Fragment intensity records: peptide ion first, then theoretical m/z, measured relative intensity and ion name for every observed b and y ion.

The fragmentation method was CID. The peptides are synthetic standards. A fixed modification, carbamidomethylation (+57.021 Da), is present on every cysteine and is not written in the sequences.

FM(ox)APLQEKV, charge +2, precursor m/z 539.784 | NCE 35
'246.1812' '7.2' y2
'252.1448' '0.1' y4 2+
'295.1111' '43.3' b2
'357.2133' '4.8' y6 2+
'366.1482' '27.5' b3
'375.2238' '7.8' y3
'392.7318' '1.3' y7 2+
'463.2010' '0.8' b4
'466.2495' '6.2' y8 2+
'481.2442' '3.3' b8 2+
'503.2824' '6.1' y4
'576.2850' '6.5' b5
'616.3665' '2.1' y5
'704.3436' '13.0' b6
'713.4192' '59.4' y6
'784.4564' '100.0' y7
'833.3862' '19.3' b7
'931.4918' '2.2' y8
'961.4811' '1.5' b8

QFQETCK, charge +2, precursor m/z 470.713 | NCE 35
'147.1128' '9.0' y1
'269.1205' '2.5' y4 2+
'276.1343' '23.1' b2
'307.1435' '24.7' y2
'333.1498' '25.2' y5 2+
'404.1928' '11.6' b3
'406.6840' '17.2' y6 2+
'408.1911' '82.0' y3
'533.2354' '7.6' b4
'537.2337' '100.0' y4
'634.2831' '4.1' b5
'665.2923' '45.4' y5
'794.3138' '14.0' b6
'812.3607' '10.6' y6

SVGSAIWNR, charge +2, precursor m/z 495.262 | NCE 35
'175.1190' '5.1' y1
'187.1077' '25.3' b2
'244.1292' '4.4' b3
'289.1619' '13.8' y2
'330.1848' '2.6' y5 2+
'331.1612' '8.8' b4
'402.1983' '33.8' b5
'402.2116' '33.8' y7 2+
'475.2412' '67.0' y3
'515.2824' '17.3' b6
'588.3253' '45.9' y4
'659.3624' '24.9' y5
'701.3617' '4.6' b7
'746.3944' '7.6' y6
'803.4158' '100.0' y7
'815.4046' '2.6' b8
'902.4843' '0.1' y8

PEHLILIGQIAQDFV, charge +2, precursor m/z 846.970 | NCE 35
'265.1547' '1.5' y2
'364.1616' '3.8' b3
'380.1816' '2.2' y3
'437.2633' '0.2' b8 2+
'477.2456' '14.0' b4
'501.2926' '1.2' b9 2+
'508.2402' '7.7' y4
'557.8346' '3.3' b10 2+
'579.2773' '11.6' y5
'590.3297' '35.5' b5
'593.3531' '2.3' b11 2+
'657.3824' '5.8' b12 2+
'692.3614' '9.9' y6
'703.4138' '50.1' b6
'714.8959' '31.2' b13 2+
'788.4301' '19.4' b14 2+
'798.4432' '3.6' y14 2+
'816.4978' '100.0' b7
'820.4199' '4.1' y7
'873.5193' '9.8' b8
'877.4414' '33.7' y8
'990.5255' '23.8' y9
'1001.5778' '22.7' b9
'1103.6095' '38.9' y10
'1114.6619' '40.1' b10
'1185.6990' '22.6' b11
'1216.6936' '4.4' y11
'1313.7576' '7.9' b12
'1329.7777' '0.8' y12
'1428.7845' '4.7' b13
'1466.8365' '0.3' y13
'1575.8529' '0.1' b14

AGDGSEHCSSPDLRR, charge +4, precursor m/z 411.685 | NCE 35
'129.0659' '3.3' b2
'148.7729' '0.1' y3 3+
'166.1137' '0.2' y2 2+
'175.1190' '2.3' y1
'187.1152' '0.2' y4 3+
'219.4661' '0.1' y5 3+
'222.6557' '49.3' y3 2+
'244.0928' '2.7' b3
'277.4875' '0.1' y7 3+
'280.1692' '0.1' y4 2+
'301.1143' '1.3' b4
'327.6275' '0.4' b7 2+
'328.6956' '0.6' y5 2+
'330.8310' '0.2' y8 3+
'331.2201' '0.2' y2
'372.2116' '0.3' y6 2+
'376.5173' '1.6' y9 3+
'388.1463' '1.1' b5
'407.6429' '0.1' b8 2+
'415.7276' '0.1' y7 2+
'419.5315' '0.7' y10 3+
'444.3041' '0.1' y3
'451.1589' '0.1' b9 2+
'490.5406' '0.3' b14 3+
'494.6749' '1.4' b10 2+
'495.7429' '2.3' y8 2+
'517.1889' '0.7' b6
'524.8988' '100.0' y14 3+
'543.2013' '0.3' b11 2+
'559.3311' '0.8' y4
'564.2723' '1.2' y9 2+
'600.7147' '24.3' b12 2+
'628.7936' '0.5' y10 2+
'654.2478' '0.2' b7
'656.3839' '0.1' y5
'657.2568' '0.1' b13 2+
'672.3097' '0.3' y11 2+
'700.8204' '0.4' y12 2+
'735.3073' '0.1' b14 2+
'743.4158' '0.1' y6
'814.2784' '0.1' b8
'830.4479' '0.1' y7
'901.3105' '0.5' b9
'988.3425' '2.8' b10
'990.4785' '0.7' y8